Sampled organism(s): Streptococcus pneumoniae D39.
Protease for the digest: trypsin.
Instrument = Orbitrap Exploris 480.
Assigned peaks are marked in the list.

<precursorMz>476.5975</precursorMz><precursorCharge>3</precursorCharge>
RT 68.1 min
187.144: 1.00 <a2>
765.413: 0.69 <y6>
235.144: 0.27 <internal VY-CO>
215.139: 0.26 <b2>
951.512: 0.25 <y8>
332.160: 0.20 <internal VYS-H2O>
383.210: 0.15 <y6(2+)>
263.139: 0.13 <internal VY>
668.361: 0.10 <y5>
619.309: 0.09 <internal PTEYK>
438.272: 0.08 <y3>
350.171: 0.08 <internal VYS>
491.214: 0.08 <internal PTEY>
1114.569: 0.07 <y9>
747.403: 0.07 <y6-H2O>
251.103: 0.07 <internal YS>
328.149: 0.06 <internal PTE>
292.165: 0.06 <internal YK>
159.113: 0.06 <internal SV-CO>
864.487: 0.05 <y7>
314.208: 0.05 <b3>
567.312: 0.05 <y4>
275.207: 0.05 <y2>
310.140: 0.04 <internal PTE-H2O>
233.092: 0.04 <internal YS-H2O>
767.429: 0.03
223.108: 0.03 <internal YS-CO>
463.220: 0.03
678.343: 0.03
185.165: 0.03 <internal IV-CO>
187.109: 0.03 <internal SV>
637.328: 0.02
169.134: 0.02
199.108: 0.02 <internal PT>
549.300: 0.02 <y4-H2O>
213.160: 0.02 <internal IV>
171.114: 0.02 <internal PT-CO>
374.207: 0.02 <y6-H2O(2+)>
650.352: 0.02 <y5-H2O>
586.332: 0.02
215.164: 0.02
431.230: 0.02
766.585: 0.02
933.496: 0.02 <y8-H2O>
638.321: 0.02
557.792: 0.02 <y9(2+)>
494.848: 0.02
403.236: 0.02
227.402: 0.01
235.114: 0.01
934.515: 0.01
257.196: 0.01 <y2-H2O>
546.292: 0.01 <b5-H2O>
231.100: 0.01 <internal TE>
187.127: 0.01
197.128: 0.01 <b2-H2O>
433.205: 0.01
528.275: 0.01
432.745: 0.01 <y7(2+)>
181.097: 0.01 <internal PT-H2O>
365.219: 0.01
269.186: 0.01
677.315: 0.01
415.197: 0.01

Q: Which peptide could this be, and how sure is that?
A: {"TIVYSVPTEYKK": "near certain, 99%"}

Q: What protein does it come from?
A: RNA-binding protein KhpA (khpA, A0A0H2ZMB4), residues 60 to 71.

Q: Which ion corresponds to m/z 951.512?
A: m/z 951.512 is y8: the last 8 residues (SVPTEYKK), charge 1+.

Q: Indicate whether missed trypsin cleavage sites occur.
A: Missed after K11; count 1.

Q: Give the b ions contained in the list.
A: b2 and b3.